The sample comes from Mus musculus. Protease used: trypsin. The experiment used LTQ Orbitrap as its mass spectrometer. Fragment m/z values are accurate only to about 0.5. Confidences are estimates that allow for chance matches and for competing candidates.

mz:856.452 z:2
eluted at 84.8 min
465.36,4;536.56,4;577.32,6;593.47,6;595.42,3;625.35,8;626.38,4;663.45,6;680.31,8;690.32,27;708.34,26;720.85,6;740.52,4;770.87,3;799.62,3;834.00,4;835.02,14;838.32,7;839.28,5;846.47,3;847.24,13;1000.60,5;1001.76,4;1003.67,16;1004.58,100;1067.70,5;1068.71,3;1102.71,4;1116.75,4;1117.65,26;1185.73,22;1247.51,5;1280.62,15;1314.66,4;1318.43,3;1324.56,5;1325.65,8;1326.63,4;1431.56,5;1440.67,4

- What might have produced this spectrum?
  1. TGLC(+57.02)YLPEELAALQK(+6.02) - 0.99

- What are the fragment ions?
  465.36 -> y(4), 577.32 -> b(5)-H2O, 680.31 -> a(6), 690.32 -> b(6)-H2O, 708.34 -> b(6), 720.85 -> y(12) 2+, 847.24 -> parent-H2O 2+, 1004.58 -> y(9), 1117.65 -> y(10), 1247.51 -> b(11), 1280.62 -> y(11), 1431.56 -> b(13), 1440.67 -> y(12)

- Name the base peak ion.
  The peak at m/z 1004.58 belongs to y(9), i.e. the last 9 residues (PEELAALQK), charge 1+.

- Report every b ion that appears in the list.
  b6, b11 and b13.

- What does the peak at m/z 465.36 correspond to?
  m/z 465.36 is assigned as y(4), that is, the last 4 residues (ALQK), charge 1+.

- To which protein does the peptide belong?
  Protein flightless-1 homolog (Flii, Q9JJ28), residues 43 to 57.